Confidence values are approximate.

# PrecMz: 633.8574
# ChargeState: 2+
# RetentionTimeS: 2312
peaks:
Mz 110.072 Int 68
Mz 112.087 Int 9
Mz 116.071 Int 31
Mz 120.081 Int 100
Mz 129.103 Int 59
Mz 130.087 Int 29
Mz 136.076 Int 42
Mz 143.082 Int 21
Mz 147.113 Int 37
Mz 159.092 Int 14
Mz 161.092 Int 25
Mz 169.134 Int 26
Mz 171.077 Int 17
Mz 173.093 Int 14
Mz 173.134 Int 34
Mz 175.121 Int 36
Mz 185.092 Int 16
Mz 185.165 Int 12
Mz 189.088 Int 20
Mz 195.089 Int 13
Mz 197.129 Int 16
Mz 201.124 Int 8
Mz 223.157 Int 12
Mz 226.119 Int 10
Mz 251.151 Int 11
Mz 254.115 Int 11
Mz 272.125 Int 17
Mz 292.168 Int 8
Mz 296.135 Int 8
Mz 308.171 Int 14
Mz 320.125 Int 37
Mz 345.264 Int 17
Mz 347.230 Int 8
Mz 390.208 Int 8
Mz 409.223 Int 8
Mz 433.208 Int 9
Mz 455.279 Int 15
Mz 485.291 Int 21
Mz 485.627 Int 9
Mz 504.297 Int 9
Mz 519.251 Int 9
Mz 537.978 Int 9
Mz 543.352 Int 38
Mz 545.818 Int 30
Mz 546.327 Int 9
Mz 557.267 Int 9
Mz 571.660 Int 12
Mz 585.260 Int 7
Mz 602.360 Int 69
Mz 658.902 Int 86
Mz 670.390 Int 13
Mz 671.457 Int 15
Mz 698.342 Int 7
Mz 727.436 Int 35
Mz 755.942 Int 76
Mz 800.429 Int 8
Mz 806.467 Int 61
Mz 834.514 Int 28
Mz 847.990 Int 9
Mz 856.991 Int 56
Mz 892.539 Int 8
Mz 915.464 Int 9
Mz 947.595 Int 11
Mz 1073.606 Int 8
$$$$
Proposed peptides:
* DGFLYKPVSIK (0.99)
Modifications: none
Formula: C61H95N13O16
Theoretical neutral mass: 1265.7020 Da
Bond coverage: 5 of 10
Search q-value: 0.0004
Precursor neutral mass: 1265.700 Da
Annotated peaks:
| m/z | ion |
|---|---|
| 147.113 | y1 |
| 347.230 | y3 |
| 543.352 | y5 |
| 834.514 | y7 |
| 947.595 | y8 |
| 320.125 | b3 |
| 433.208 | b4 |
| 129.103 | y1-H2O |
| 130.087 | y1-NH3 |
| 120.081 | immonium F |
| 136.076 | immonium Y |

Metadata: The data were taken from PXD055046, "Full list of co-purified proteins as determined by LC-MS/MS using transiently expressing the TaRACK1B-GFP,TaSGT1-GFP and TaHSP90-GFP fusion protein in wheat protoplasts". Material from Triticum aestivum was analysed. The sample: material: protoplasts; genotype: transient expression of TaSGT1-GFP; treatment: bait TaSGT1-GFP; time: 16 h after transfection; extract: immunoprecipitation eluate. The protease here was trypsin. The data were collected using HCD fragmentation.